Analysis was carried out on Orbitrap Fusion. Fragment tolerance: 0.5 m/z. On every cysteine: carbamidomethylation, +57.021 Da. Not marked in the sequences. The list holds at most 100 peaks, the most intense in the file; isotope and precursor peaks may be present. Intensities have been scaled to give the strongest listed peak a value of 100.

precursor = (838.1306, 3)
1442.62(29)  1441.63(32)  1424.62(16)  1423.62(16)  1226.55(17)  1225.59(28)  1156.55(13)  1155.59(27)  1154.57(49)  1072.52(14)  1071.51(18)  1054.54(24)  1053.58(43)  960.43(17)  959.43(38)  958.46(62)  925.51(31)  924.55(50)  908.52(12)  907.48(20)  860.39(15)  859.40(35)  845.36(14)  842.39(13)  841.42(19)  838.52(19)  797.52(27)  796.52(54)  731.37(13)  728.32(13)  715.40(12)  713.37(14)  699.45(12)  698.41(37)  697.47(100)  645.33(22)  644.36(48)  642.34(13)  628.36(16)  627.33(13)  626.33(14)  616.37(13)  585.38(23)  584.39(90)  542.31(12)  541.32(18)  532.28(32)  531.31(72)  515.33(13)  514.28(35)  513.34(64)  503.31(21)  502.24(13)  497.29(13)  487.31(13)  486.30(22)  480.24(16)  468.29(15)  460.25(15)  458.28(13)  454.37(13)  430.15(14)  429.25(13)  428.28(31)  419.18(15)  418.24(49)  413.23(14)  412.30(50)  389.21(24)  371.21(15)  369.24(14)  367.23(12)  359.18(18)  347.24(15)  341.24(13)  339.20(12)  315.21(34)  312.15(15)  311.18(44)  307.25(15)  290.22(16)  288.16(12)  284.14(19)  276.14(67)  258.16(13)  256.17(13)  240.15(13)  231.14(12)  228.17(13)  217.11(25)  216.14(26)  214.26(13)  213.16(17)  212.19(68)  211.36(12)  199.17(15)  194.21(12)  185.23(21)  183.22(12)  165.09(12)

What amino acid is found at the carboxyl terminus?
That is lysine (K).

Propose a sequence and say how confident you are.
AAFQIISQVISEATEQVLATTVGK(+8) 99%

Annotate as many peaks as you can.
y7	697.47
y6	584.39
b5	531.31
y2	212.19
y5	513.34
b9	958.46
y8	796.52
y9	924.55
y4	412.30
y11	1154.57
b4	418.24
b6 or b12(2+)	644.36
y3	311.18
y10	1053.58
b9 iso1	959.43
y7 iso1	698.41
b8 or b16(2+)	859.40
b5 iso1	532.28
y14	1441.63
y9 iso1	925.51
y14 iso1	1442.62
y12	1225.59
y11 iso1	1155.59
y8 iso1	797.52
y10 iso1	1054.54
y6 iso1	585.38
a5	503.31
b8-H2O	841.42
y12 iso1	1226.55
b3	290.22
b4 iso1	419.18
y4 iso1	413.23
b6-H2O	626.33
b7-H2O	713.37
a6	616.37
b8-H2O iso1	842.39
b7	731.37

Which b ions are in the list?
b3, b4, b5, b7 and b9.

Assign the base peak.
What appears at m/z 697.47 is y7, namely the last 7 residues (LATTVGK), charge 1+.

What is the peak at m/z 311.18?
The ion at m/z 311.18 is y3, corresponding to the last 3 residues (VGK), charge 1+.

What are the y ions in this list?
y2, y3, y4, y5, y6, y7, y8, y9, y10, y11, y12 and y14.